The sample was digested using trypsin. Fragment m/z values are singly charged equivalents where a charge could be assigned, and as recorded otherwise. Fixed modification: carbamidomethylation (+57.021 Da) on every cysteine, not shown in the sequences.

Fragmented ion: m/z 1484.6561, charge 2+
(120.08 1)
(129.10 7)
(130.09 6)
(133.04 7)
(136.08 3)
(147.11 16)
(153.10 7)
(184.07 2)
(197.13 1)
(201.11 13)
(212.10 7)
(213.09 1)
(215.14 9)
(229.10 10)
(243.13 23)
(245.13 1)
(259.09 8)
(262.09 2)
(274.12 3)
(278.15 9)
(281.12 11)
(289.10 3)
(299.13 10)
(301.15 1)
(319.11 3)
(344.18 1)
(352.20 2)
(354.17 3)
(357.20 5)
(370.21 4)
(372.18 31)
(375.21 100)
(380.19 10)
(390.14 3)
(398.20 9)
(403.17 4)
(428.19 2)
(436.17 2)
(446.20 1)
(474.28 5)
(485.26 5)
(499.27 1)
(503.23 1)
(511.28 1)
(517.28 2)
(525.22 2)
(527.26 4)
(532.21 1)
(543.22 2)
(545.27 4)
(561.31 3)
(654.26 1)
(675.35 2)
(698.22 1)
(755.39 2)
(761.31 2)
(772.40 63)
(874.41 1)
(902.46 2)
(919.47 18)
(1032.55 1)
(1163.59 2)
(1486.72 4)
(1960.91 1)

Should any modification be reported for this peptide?
Yes. The peptide carries the following: oxidation on M14.

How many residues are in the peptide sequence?
Its length is 25 residues.

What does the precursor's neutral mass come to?
M = (m/z − 1.00728) × 2 = 2967.298 Da.

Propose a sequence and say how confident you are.
IEELCTGAAYCQFM[Oxidation]DMLFPNSVPMK (confidence 95%)

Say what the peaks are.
[(120.08, "immonium F"), (129.10, "y1-H2O"), (130.09, "y1-NH3"), (133.04, "immonium C(cam)"), (136.08, "immonium Y"), (147.11, "y1"), (197.13, "int(VP)"), (201.11, "int(PM-CO)"), (212.10, "int(PN)"), (215.14, "a2"), (229.10, "int(PM)"), (243.13, "b2"), (245.13, "int(FP)"), (259.09, "int(EE)"), (262.09, "int(CT)"), (274.12, "int(LC)"), (278.15, "y2"), (281.12, "int(PNS-H2O)"), (289.10, "int(CQ)"), (299.13, "int(PNS)"), (301.15, "int(NSV)"), (319.11, "int(CTG)"), (344.18, "a3"), (354.17, "b3-H2O"), (357.20, "y3-H2O"), (372.18, "b3"), (375.21, "y3"), (390.14, "int(CTGA)"), (398.20, "int(PNSV)"), (403.17, "int(ELC)"), (436.17, "int(CQF)"), (446.20, "int(FPNS)"), (474.28, "y4"), (485.26, "b4"), (532.21, "int(EELC)"), (561.31, "y5"), (675.35, "y6"), (772.40, "y7"), (874.41, "b8"), (919.47, "y8"), (1032.55, "y9"), (1163.59, "y10")]